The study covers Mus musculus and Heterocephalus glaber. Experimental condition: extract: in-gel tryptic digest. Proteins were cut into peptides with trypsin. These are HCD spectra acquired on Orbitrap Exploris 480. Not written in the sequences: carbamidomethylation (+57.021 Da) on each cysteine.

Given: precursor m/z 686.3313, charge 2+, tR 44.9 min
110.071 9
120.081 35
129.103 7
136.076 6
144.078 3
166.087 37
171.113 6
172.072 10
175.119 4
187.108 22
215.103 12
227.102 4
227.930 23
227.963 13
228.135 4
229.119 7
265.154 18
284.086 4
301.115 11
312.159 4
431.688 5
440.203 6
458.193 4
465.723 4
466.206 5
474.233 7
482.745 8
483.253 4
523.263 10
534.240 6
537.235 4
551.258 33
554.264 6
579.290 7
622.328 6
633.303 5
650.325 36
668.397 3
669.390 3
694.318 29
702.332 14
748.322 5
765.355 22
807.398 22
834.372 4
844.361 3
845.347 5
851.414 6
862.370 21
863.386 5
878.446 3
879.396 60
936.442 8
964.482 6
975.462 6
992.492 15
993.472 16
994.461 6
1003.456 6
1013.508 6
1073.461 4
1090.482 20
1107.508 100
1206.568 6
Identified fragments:
166.09	y1 +F
265.15	y2 +V
172.07	b2 +NG
301.12	b3 +E
551.26	b5 +IH
650.33	b6 +V
765.36	b7 +D
879.40	b8 +N
440.20	b8 2+
992.49	b9 +I
1107.51	b10 +D
554.26	b10 2+
1206.57	b11 +V
284.09	b3-NH3
633.30	b6-NH3
748.32	b7-NH3
862.37	b8-NH3
431.69	b8-NH3 2+
975.46	b9-NH3
1090.48	b10-NH3
144.08	a2
523.26	a5
622.33	a6
964.48	a9
187.11	internal VD-CO
215.10	internal VD
228.14	internal NI
229.12	internal ID
466.21	internal HVDN
110.07	imm H
120.08	imm F
Top candidate: NGEIHVDNIDVF 0.99
Modified residues: none
Elemental formula: C60H90N16O21
Error: +1.0 ppm
Intensity explained: 68%
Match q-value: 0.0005
Protein: Probable imidazolonepropionase (Amdhd1, G5C0T0)
Protein positions: 221-232
Species: Heterocephalus glaber
Order not shown by the fragments: N1-G2, I4-H5